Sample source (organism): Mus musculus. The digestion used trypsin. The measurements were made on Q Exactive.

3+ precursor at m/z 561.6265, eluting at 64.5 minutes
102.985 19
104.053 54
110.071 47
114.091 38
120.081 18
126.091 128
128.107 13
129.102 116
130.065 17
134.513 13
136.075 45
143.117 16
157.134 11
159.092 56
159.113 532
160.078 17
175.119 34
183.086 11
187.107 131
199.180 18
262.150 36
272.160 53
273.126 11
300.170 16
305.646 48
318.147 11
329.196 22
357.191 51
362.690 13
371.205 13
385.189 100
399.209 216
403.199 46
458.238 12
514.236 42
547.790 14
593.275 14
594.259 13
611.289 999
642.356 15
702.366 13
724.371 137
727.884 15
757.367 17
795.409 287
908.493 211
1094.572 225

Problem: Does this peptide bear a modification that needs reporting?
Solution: Yes, report acetylation on K5.

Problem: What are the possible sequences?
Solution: SVMTK(ac)WLAIPDHSR
Confidence: high, 99%
Close rivals: none

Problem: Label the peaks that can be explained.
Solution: y1 at 175.119, y2 at 262.150, y3 at 399.209, y4 at 514.236, y5 at 611.289, y6 at 724.371, y6 2+ at 362.690, y7 at 795.409, y8 at 908.493, y9 at 1094.572, y9 2+ at 547.790, b2 at 187.107, b3 at 318.147, y5-H2O at 593.275, y5-NH3 at 594.259, b6-H2O at 757.367, b12-H2O 2+ at 702.366, a2 at 159.113, internal-TK(ac) at 272.160, internal-WL at 300.170, internal-K(ac)W-CO at 329.196, internal-K(ac)W at 357.191, internal-WLA at 371.205, internal-MTK(ac)-H2O at 385.189, internal-MTK(ac) at 403.199, internal-TK(ac)W at 458.238, immonium M at 104.053, immonium H at 110.071, immonium K(ac)-NH3 at 126.091, immonium K(ac) at 143.117, immonium W at 159.092

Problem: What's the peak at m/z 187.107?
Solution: At m/z 187.107 the ion is b2, which denotes the first 2 residues (SV), charge 1+.